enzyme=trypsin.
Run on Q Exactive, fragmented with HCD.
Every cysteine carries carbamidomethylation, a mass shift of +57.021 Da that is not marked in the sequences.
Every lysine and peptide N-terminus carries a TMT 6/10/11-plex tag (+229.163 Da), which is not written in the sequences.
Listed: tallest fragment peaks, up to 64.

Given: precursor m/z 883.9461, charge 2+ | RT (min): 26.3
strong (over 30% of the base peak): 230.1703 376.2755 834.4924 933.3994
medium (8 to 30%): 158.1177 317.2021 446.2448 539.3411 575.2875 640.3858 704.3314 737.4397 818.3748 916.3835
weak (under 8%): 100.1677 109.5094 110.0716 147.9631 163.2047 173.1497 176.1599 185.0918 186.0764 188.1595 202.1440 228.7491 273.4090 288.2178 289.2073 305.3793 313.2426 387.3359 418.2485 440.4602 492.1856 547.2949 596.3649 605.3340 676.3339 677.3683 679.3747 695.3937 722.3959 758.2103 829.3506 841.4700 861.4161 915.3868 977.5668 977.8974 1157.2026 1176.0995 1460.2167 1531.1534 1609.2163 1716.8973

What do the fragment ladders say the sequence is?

The precursor at m/z 883.9461 with charge 2+ has a neutral mass of 1765.878 Da.

Stepping through the y ions from the C-terminus, beginning from water plus a proton (19.018):
y1 376.2755: +357.2577 = K(+229.16)
y2 539.3411: +163.0656 = Y
y3 640.3858: +101.0447 = T
y4 737.4397: +97.0539 = P
y5 834.4924: +97.0527 = P
From the final y ion to the whole peptide (MH+): 932.39 = a gap, left open

b series read N-terminus first; origin at a proton (1.007):
b1 317.2021: +316.1948 = S with the terminal +229.16
b2 446.2448: +129.0427 = E
b3 575.2875: +129.0427 = E
b4 704.3314: +129.0439 = E
b5 818.3748: +114.0434 = N
b6 933.3994: +115.0246 = D

Peptide matched to the spectrum: SEEENDPPTYK, computed mass 1765.878 Da.

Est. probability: 0.99
Peak labels: 376.2755 [y1], 539.3411 [y2], 640.3858 [y3], 737.4397 [y4], 834.4924 [y5], 317.2021 [b1], 446.2448 [b2], 575.2875 [b3], 704.3314 [b4], 818.3748 [b5], 933.3994 [b6], 915.3868 [b6-H2O], 289.2073 [a1], 418.2485 [a2], 547.2949 [a3], 676.3339 [a4], 230.1703 [whole tag]